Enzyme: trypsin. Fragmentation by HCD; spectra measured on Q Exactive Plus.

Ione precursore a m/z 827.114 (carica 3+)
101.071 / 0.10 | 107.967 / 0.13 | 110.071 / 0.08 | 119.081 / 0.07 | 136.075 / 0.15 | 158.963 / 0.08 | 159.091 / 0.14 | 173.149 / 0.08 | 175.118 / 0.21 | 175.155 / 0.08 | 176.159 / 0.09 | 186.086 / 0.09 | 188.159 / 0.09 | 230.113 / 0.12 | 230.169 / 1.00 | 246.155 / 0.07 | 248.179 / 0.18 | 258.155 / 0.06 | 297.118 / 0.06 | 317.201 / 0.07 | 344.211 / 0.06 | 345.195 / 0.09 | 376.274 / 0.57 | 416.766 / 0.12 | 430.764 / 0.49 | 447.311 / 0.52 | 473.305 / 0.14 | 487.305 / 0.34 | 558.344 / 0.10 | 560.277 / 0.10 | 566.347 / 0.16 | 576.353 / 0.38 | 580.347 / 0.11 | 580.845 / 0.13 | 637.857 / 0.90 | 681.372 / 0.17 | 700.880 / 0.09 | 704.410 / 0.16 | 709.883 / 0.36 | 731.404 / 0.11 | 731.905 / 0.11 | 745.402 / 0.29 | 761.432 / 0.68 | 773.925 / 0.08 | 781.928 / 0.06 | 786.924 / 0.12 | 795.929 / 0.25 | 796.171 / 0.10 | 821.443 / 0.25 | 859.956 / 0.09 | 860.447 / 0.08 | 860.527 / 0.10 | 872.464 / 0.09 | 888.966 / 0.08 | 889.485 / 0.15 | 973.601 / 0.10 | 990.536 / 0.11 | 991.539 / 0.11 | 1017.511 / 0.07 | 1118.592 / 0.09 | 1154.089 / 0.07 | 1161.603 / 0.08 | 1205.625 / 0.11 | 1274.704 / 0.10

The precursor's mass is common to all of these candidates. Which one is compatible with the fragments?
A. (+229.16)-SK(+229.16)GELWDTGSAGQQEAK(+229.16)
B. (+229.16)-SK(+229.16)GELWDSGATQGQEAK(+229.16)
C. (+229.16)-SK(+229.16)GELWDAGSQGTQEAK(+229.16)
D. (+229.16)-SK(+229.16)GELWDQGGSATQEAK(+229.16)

Which one? B, (+229.16)-SK(+229.16)GELWDSGATQGQEAK(+229.16). The counts of b and y ions that match are 15 for A, 22 for B, 15 for C and 13 for D.

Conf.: secure
Fragment assignments:
y1	376.274
y2	447.311
y3	576.353
y4	704.410
y5	761.432
y6	889.485
y7	990.536
y9	1118.592
y10	1205.625
b1	317.201
b4	860.527
b4 2+	430.764
b5	973.601
b5 2+	487.305
b6 2+	580.347
b7	1274.704
b7 2+	637.857
b8 2+	681.372
b9 2+	709.883
b10 2+	745.402
b11 2+	795.929
b12 2+	859.956
y3-H2O	558.344
y6-NH3	872.464
b9-H2O 2+	700.880
b11-H2O 2+	786.924
p-NH3 3+	821.443
internal QG	186.086
internal TQ	230.113
immonium Q	101.071
immonium W	159.091
cleaved tag	230.169
b6 2+ M+1	580.845
y7 M+1	991.539